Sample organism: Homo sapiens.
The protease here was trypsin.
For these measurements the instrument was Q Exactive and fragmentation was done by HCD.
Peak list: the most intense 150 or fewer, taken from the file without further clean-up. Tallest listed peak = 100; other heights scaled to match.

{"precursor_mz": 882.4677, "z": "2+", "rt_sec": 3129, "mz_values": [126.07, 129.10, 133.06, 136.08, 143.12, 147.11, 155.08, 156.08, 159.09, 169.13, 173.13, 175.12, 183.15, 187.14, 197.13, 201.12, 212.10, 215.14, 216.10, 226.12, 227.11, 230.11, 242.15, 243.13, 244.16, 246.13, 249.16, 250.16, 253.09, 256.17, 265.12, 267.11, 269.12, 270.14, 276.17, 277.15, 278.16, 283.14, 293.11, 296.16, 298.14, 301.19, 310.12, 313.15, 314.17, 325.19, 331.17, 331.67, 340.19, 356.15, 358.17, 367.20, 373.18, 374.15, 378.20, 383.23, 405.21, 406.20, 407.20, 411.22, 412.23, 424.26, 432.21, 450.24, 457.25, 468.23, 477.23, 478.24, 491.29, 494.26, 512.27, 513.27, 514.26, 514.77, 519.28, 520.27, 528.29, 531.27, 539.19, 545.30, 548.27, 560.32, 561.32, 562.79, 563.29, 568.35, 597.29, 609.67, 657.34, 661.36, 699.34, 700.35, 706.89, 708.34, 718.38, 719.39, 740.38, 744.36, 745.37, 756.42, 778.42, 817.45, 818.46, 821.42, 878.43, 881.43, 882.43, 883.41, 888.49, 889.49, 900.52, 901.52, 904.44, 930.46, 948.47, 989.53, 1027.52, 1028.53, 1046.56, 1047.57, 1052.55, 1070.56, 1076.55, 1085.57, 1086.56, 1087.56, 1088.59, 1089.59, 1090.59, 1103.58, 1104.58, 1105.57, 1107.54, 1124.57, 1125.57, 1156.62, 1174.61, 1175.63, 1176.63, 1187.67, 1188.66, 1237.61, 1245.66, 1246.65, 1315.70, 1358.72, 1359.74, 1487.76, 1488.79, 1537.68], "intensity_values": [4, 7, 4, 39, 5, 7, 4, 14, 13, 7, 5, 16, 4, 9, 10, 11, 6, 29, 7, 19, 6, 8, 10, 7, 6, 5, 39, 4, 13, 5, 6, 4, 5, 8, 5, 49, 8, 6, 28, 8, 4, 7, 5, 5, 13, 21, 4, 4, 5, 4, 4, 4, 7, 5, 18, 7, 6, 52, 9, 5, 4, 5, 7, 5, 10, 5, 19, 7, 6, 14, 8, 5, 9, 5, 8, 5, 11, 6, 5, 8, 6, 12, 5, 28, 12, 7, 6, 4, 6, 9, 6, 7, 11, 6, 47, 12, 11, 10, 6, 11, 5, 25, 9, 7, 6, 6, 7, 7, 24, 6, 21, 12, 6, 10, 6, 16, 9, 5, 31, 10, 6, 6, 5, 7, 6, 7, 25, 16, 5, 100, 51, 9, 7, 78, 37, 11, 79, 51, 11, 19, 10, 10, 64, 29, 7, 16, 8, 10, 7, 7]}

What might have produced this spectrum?
IYELAAGGTAVGTGLNTR
Certainty: very strong
Not ruled out: none

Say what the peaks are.
b12 at 1103.58, y13 at 1174.61, y14 at 1245.66, b3 at 406.20, y13 isotope at 1175.63, b12 isotope at 1104.58, b2 at 277.15, b7 at 718.38, a2 at 249.16, imm Y at 136.08, b11 at 1046.56, int(EL-28) at 215.14, y14 isotope at 1246.65, int(YE) at 293.11, y8 at 817.45, y9 at 888.49, int(YELA) at 477.23, a3 at 378.20, y15 at 1358.72, y10 at 989.53, y1 at 175.12, int(ELA) at 314.17, b7 isotope at 719.39, y5 at 560.32, y13 2nd isotope at 1176.63, y13-18 at 1156.62, b11 isotope at 1047.57, y16 at 1487.76, b6 at 661.36, y8 isotope at 818.46, b3 isotope at 407.20, int(ELA-18) at 296.16, int(GTA) at 230.11, b4 at 519.28, b2 isotope at 278.16, b12-18 at 1085.57, int(EL) at 243.13, int(YELA) isotope at 478.24, b16 at 1488.79, y3-17 at 373.18, b7-18 at 700.35, int(NT) at 216.10, y9 isotope at 889.49, int(YE-28) at 265.12, int(GTA-18) at 212.10, a4 at 491.29, y2 at 276.17, y11-18(2+) at 514.77, int(LAA) at 256.17, y5 isotope at 561.32, a2 isotope at 250.16

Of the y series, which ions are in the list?
y1, y2, y5, y8, y9, y10, y13, y14, y15 and y16.

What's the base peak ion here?
The signal at m/z 1103.58 is annotated b12: the first 12 residues (IYELAAGGTAVG), charge 1+.

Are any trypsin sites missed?
There are none.

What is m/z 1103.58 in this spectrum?
The peak at m/z 1103.58 is b12: the first 12 residues (IYELAAGGTAVG), charge 1+.